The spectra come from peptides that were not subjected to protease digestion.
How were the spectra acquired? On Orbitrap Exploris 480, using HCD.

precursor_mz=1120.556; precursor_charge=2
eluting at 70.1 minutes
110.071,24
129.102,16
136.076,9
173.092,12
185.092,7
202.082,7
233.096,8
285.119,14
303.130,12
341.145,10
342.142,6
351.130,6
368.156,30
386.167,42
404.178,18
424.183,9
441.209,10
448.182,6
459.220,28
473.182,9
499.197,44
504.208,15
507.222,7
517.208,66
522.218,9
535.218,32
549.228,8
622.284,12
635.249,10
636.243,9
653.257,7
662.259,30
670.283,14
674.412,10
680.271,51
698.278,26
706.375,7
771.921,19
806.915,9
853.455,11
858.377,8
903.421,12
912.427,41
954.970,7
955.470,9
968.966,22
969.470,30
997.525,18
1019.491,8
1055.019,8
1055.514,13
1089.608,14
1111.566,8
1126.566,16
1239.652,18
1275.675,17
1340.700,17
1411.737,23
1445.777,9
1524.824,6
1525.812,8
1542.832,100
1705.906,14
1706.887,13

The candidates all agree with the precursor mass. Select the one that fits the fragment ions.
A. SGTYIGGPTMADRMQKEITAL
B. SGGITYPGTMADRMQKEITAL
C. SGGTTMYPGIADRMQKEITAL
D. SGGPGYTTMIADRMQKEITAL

Chosen: C (SGGTTMYPGIADRMQKEITAL). b and y ions matched in the spectrum: 7 for A, 8 for B, 17 for C and 8 for D.

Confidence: 99%
Labelled peaks:
136.076  Y immonium
173.092  internal-TA
202.082  b3
233.096  internal-TM
285.119  b4-H2O
303.130  b4
386.167  b5-H2O
404.178  b5
507.222  a6
517.208  b6-H2O
535.218  b6
670.283  a7
674.412  y6
680.271  b7-H2O
698.278  b7
771.921  y14^2
853.455  y15^2
903.421  b17-H2O^2
912.427  b17^2
968.966  b18^2
969.470  b18^2 13C
1019.491  b19^2
1055.019  b20^2
1055.514  b20^2 13C
1089.608  y9
1275.675  y11
1445.777  y13
1524.824  y14-H2O
1525.812  y14-NH3
1542.832  y14
1705.906  y15